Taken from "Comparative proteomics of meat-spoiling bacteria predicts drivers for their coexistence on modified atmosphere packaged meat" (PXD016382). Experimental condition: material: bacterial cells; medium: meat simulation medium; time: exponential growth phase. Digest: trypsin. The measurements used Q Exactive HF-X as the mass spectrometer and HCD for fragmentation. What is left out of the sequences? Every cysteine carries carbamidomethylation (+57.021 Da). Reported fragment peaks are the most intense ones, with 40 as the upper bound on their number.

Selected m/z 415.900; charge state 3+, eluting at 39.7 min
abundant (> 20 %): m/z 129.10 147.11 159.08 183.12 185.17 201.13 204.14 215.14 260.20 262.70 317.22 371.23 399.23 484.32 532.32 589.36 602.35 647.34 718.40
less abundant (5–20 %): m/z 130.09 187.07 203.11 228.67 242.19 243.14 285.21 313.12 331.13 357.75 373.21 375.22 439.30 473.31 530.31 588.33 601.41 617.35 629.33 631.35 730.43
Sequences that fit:
* DATEDIKVNLK, firm, 99%
PTMs: none
Chemical formula: C53H92N14O20
Theoretical neutral mass: 1244.6612 Da
Matched intensity: 33%
Bonds covered: 6 of 10
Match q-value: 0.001
Neutral mass: 1244.678 Da
Order not fixed by the main ion series: D1-A2, T3-D5, V8-N9
Peak labels: 129.10 is y1-H2O | 130.09 is y1-NH3 | 147.11 is y1 | 159.08 is a2 | 187.07 is b2 | 242.19 is y2-H2O | 260.20 is y2 | 357.75 is y6^2 | 473.31 is y4 | 530.31 is y9^2 | 601.41 is y5